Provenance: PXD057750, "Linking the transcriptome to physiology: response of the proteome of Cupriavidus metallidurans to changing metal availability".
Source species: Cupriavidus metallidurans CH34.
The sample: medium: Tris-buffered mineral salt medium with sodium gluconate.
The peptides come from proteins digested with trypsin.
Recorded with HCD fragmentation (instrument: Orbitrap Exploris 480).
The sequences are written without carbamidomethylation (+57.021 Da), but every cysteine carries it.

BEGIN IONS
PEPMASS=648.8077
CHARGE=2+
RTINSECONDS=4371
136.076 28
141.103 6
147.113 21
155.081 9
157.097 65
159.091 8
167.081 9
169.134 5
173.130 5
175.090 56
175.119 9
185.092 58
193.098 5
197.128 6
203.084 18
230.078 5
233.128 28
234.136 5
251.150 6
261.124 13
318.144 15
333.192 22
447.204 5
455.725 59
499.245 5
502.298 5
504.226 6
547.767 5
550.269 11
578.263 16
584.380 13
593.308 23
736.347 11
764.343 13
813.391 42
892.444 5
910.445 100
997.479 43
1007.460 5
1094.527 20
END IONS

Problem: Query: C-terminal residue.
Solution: Lysine (K)

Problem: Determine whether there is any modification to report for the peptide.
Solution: No modification to report.

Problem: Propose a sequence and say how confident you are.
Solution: MAPSPYGPYWK (confidence 0.99)

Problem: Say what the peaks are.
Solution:
| m/z | ion |
|---|---|
| 147.113 | y1 |
| 333.192 | y2 |
| 593.308 | y4 |
| 813.391 | y6 |
| 910.445 | y7 |
| 455.725 | y7 2+ |
| 997.479 | y8 |
| 499.245 | y8 2+ |
| 1094.527 | y9 |
| 547.767 | y9 2+ |
| 203.084 | b2 |
| 175.090 | a2 |
| 155.081 | internal GP |
| 157.097 | internal PS-CO |
| 167.081 | internal PS-H2O |
| 185.092 | internal PS |
| 233.128 | internal PY-CO |
| 261.124 | internal PY |
| 318.144 | internal PYG |
| 447.204 | internal PYW |
| 504.226 | internal GPYW |
| 578.263 | internal PYGPY |
| 764.343 | internal PYGPYW |
| 136.076 | Imm-Y |
| 159.091 | Imm-W |

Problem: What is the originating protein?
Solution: ABC-type sugar transporter, periplasmic component, probable sugar binding (Rmet_2229, Q1LL68), residues 381 to 391.

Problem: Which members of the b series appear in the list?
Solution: b2.